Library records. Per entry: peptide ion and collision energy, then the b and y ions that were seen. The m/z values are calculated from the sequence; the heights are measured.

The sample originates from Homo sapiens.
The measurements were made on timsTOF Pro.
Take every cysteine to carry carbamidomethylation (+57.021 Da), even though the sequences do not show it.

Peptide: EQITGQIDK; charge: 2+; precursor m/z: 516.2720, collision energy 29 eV
258.108|21.9(b2) 262.140|28.0(y2) 371.193|8.0(b3) 375.224|26.4(y3) 503.282|61.7(y4)
560.304|46.3(y5) 661.352|100.0(y6) 774.436|30.5(y7) 885.431|31.2(b8)

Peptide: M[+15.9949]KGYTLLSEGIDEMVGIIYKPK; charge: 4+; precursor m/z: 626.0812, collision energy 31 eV
244.166|83.9(y2) 333.159|56.0(b3) 355.681|76.2(b6^2) 372.261|62.3(y3) 459.295|56.6(y8^2)
496.222|71.3(b4) 535.324|58.7(y4) 548.771|57.3(b10^2) 589.336|67.1(y10^2) 597.270|58.1(b5)
646.850|46.1(y11^2) 648.408|100.0(y5) 710.354|61.5(b6) 761.492|50.3(y6) 796.424|59.4(y14^2)
818.513|83.9(y7) 823.438|32.9(b7) 839.940|32.9(y15^2) 910.470|36.4(b8) 917.582|47.6(y8)
953.024|66.5(y17^2)

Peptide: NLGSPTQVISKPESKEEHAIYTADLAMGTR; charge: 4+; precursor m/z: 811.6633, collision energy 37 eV
372.188|52.1(b4) 570.288|70.8(b6) 648.350|93.8(y6) 763.377|55.2(y7) 834.414|77.1(y8)
903.446|100.0(y16^2) 935.461|34.4(y9) 1098.525|76.0(y10)

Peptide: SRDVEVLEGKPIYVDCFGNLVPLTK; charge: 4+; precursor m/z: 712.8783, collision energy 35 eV
248.160|89.9(y2) 359.167|27.1(b3) 361.245|42.2(y3) 400.219|46.7(b7^2) 458.236|33.7(b4)
458.297|100.0(y4) 464.740|50.2(b8^2) 494.795|58.8(y9^2) 557.299|54.8(b10^2) 557.366|75.4(y5)
574.810|28.6(y10^2) 587.278|64.3(b5) 605.825|38.7(b11^2) 632.324|29.6(y11^2) 662.367|40.2(b12^2)
670.450|67.8(y6) 686.347|46.2(b6) 743.899|39.2(b13^2) 784.493|33.2(y7) 793.433|53.8(b14^2)
799.431|36.7(b7) 841.514|41.2(y8) 850.946|55.3(b15^2) 928.473|18.6(b8) 930.962|30.7(b16^2)
932.505|29.6(y16^2) 985.495|29.6(b9) 988.583|24.1(y9) 1090.028|40.7(b19^2) 1113.590|32.2(b10)
1131.614|12.6(y20^2) 1263.640|22.6(y11)

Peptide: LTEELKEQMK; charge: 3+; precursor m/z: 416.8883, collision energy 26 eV
278.153|79.2(y2) 388.720|8.8(y6^2) 406.212|60.8(y3) 473.224|100.0(b4) 517.763|74.4(y8^2)
535.254|79.2(y4) 568.287|70.4(y9^2) 663.349|66.4(y5) 776.433|48.0(y6) 905.476|48.0(y7)

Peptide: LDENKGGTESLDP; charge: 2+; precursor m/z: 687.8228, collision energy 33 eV
231.098|83.0(y2) 358.161|100.0(b3) 431.214|90.4(y4) 472.204|51.1(b4) 600.299|45.8(b5)
657.320|57.5(b6) 714.342|73.4(b7) 815.389|67.0(b8) 903.442|72.4(y9) 944.432|44.7(b9)
1017.485|61.7(y10) 1031.464|44.7(b10) 1144.548|64.9(b11) 1146.527|10.6(y11) 1259.575|55.3(b12)

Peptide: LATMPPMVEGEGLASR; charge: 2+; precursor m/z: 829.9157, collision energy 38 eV
286.176|54.3(b3) 333.188|44.0(y3) 417.217|58.6(b4) 503.294|78.5(y5) 514.269|43.1(b5)
611.322|100.0(b6) 632.336|58.6(y6) 689.358|66.4(y7) 818.400|45.7(y8) 841.431|29.3(b8)
917.469|45.7(y9) 1048.509|28.4(y10) 1145.562|50.0(y11) 1242.615|59.5(y12) 1373.655|41.4(y13)